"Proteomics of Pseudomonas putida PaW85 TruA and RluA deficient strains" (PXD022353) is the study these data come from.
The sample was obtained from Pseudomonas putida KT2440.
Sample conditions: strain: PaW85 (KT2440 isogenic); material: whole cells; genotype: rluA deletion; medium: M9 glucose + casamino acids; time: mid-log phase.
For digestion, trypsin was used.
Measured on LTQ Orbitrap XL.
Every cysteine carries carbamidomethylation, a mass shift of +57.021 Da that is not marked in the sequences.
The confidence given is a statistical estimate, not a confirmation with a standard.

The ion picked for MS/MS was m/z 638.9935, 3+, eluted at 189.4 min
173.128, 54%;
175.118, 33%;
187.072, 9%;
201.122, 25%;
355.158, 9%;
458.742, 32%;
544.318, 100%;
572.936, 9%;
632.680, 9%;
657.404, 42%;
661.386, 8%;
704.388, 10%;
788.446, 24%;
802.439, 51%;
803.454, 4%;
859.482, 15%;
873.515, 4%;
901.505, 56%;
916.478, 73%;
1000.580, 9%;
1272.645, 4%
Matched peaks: 175.118 is y1, 544.318 is y5, 657.404 is y6, 788.446 is y7, 859.482 is y8, 187.072 is b2
Call: ADEAGAQLAGTAAMIGALQR (good, 90%)
Modified residues: none
Molecular formula: C79H135N25O28S
Explained intensity: 38%
Source protein: Protease HtpX (htpX, Q88LQ8)
Residues: 227-246
Organism: Pseudomonas putida
Order not fixed by the main ion series: A1-D2, E3-A12, G16-Q19